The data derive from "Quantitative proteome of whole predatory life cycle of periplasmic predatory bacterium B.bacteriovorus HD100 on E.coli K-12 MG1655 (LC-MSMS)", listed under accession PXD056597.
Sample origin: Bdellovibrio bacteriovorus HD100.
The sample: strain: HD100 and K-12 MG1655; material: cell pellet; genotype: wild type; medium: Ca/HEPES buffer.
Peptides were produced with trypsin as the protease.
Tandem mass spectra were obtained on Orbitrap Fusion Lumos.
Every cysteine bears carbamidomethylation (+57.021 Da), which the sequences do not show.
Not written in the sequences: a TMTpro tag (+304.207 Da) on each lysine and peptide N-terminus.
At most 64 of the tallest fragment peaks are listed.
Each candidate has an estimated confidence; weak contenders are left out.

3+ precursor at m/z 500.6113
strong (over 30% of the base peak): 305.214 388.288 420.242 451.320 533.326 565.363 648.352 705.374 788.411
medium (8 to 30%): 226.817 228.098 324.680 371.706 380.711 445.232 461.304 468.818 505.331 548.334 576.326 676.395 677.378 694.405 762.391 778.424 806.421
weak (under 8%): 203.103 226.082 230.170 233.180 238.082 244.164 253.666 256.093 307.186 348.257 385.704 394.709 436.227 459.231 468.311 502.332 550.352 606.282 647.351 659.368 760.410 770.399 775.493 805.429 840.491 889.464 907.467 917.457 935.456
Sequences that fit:
* DLDGTENK - medium
* DIDGTENK - very low
Precursor neutral mass: 1498.812 Da
Labelled peaks (top candidate):
m/z 451.320: y1
m/z 565.363: y2
m/z 694.405: y3
m/z 420.242: b1
m/z 533.326: b2
m/z 648.352: b3
m/z 705.374: b4
m/z 806.421: b5
m/z 935.456: b6
m/z 548.334: y2-NH3
m/z 676.395: y3-H2O
m/z 677.378: y3-NH3
m/z 778.424: y4-NH3
m/z 788.411: b5-H2O
m/z 917.457: b6-H2O
m/z 505.331: a2
m/z 907.467: a6
m/z 305.214: tag ion